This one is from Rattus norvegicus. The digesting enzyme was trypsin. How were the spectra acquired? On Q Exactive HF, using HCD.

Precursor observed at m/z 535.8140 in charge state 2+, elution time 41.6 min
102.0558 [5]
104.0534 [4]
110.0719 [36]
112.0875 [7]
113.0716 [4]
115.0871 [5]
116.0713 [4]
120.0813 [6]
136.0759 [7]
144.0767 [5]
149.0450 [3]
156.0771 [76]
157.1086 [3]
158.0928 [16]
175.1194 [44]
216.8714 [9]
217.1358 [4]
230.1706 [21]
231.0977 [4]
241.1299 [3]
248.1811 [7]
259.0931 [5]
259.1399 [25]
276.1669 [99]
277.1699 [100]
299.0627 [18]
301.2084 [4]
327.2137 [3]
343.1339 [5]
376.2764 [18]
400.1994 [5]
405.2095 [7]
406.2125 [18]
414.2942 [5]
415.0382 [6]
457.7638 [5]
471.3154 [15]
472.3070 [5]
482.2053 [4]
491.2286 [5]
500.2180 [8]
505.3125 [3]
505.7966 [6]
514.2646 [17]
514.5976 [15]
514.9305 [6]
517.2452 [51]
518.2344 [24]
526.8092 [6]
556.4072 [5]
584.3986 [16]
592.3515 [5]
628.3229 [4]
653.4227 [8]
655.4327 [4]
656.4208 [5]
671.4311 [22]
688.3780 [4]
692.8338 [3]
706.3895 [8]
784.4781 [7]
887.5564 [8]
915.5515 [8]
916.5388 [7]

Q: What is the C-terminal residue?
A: That is histidine (H).

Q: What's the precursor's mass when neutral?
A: Applying (m/z − 1.00728) × 2 yields 1069.613 Da.

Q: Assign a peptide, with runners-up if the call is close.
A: [+229.1629]-ALGISPFH, probability 0.98

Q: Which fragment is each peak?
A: 156.08 = y1 +H, 400.20 = y3 +PF, 301.21 = b1 +[+229.1629]-A, 414.29 = b2 +L, 471.32 = b3 +G, 584.40 = b4 +I, 671.43 = b5 +S, 915.55 = b7 +PF, 653.42 = b5-H2O, 556.41 = a4, 887.56 = a7, 526.81 = parent-H2O++, 110.07 = imm(H), 120.08 = imm(F), 230.17 = cleaved tag

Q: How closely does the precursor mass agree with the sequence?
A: Error +1.1 ppm vs. calculated m/z 535.8134.